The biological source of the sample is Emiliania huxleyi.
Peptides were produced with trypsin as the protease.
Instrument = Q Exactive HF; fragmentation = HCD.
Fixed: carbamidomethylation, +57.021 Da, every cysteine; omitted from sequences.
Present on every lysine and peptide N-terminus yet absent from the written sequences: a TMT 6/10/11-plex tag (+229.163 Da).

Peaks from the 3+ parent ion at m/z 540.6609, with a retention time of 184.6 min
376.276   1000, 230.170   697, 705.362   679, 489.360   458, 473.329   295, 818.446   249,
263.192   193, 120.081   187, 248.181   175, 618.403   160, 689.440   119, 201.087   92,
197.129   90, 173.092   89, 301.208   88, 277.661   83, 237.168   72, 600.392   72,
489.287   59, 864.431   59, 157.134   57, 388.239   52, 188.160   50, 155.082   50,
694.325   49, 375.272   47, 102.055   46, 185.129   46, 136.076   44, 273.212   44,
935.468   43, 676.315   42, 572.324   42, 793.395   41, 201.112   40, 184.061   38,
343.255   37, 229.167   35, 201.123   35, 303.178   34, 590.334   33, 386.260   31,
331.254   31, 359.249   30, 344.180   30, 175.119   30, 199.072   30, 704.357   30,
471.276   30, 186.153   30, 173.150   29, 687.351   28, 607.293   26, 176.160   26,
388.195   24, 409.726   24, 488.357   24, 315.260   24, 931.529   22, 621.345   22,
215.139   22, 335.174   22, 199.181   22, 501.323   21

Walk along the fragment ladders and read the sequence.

The precursor sits at m/z 540.6609 with charge 3+, so the neutral mass is 1618.961 Da.

y series from the C-terminal end, starting value H2O + H+ (19.018):
y1 376.276: +357.258 = K(+229.16)
y2 489.360: +113.084 = L/I
y3 618.403: +129.043 = E
y4 689.440: +71.037 = A
Between the last y ion and the whole peptide (MH+): 930.53 = a gap, not read here

We read the b series from the N-terminus, starting from a proton (1.007):
b1 301.208: +300.201 = A with the terminal +229.16
b2 388.239: +87.031 = S
b3 489.287: +101.048 = T
b4 590.334: +101.047 = T
b5 705.362: +115.028 = D
b6 818.446: +113.084 = L/I
b7 931.529: +113.083 = L/I

The matched sequence, ASTTDLLAELK, has a theoretical mass of 1618.955 Da. Caveat: nothing in these steps tells L from I.

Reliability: high, 99%
What each peak is: 376.276 y1, 230.170 tag ion, 705.362 b5, 489.360 y2, 818.446 b6, 618.403 y3, 689.440 y4, 201.087 internal AE, 173.092 internal AE-CO, 301.208 b1, 600.392 y3-H2O, 489.287 b3, 157.134 internal LA-CO, 388.239 b2, 102.055 imm. E, 185.129 internal LA, 273.212 a1, 572.324 b4-H2O, 590.334 b4, 359.249 y1-NH3, 471.276 b3-H2O, 687.351 b5-H2O, 931.529 b7